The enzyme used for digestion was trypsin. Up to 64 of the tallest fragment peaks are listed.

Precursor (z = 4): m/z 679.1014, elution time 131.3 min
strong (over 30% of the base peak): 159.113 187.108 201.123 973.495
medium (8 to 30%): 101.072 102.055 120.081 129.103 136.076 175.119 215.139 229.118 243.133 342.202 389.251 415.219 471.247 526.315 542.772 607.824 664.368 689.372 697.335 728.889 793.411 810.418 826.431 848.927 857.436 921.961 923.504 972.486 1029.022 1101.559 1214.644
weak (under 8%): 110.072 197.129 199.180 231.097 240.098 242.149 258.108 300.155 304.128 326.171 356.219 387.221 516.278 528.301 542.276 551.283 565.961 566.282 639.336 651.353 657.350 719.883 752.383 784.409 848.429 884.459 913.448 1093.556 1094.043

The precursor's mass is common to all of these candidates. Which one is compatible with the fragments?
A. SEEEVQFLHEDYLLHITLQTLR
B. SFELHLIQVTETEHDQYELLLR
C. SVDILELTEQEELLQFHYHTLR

C fits best. Count of matched b and y ions: 2 for A, 1 for B and 22 for C.

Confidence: 0.99
Matched peaks:
ion	m/z
y1	175.119
y3	389.251
y4	526.315
y5	689.372
y6	826.431
y7	973.495
y8	1101.559
y8(2+)	551.283
y9	1214.644
y9(2+)	607.824
y10(2+)	664.368
y11(2+)	728.889
y12(2+)	793.411
y13(2+)	857.436
y14(2+)	921.961
y15(2+)	972.486
y16(2+)	1029.022
y17(2+)	1093.556
b2	187.108
b4	415.219
b5	528.301
b6	657.350
y8-H2O(2+)	542.276
y8-NH3(2+)	542.772
y11-H2O(2+)	719.883
y12-H2O(2+)	784.409
y13-H2O(2+)	848.429
y13-NH3(2+)	848.927
y14-NH3(2+)	913.448
b6-H2O	639.336
a2	159.113
a4	387.221
internal LT-H2O	197.129
internal DI-CO	201.123
internal LT	215.139
internal DI	229.118
internal TE	231.097
internal EQ-H2O	240.098
internal LQ	242.149
internal LE	243.133
internal EQ	258.108
internal DIL	342.202
internal ILE	356.219
internal DILE	471.247
imm. Q	101.072
imm. E	102.055
imm. H	110.072
imm. F	120.081
imm. Y	136.076